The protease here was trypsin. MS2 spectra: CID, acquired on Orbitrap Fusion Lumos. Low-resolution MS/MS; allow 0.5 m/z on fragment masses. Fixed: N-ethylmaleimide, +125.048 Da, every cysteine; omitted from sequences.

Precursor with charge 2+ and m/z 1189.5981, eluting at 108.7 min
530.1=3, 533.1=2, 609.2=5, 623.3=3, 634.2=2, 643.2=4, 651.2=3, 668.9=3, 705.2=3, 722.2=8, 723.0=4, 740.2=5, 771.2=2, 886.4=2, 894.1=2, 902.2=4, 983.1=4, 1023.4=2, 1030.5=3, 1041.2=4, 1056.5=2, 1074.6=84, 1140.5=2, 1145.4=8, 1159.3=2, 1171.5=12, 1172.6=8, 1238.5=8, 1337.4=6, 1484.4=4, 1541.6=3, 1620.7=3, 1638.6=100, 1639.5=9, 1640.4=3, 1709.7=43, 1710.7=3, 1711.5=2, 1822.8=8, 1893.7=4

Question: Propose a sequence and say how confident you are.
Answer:
- GITVNAIAPGFVNTEMTEGLSEK (prob. 0.99)

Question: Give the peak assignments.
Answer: y5 533.1, y11 1238.5, y14 1541.6, y14²⁺ 771.2, y15 1638.6, y16 1709.7, y17 1822.8, y18 1893.7, b8 740.2, b11 1041.2, b12 1140.5, y15-H2O 1620.7, b7-H2O 651.2, b8-H2O 722.2, y15 13C 1639.5, y16 13C 1710.7

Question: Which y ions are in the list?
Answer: y5, y11, y14, y15, y16, y17 and y18.

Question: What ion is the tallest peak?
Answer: The ion observed at m/z 1638.6 is y15. It represents the last 15 residues (PGFVNTEMTEGLSEK), charge 1+.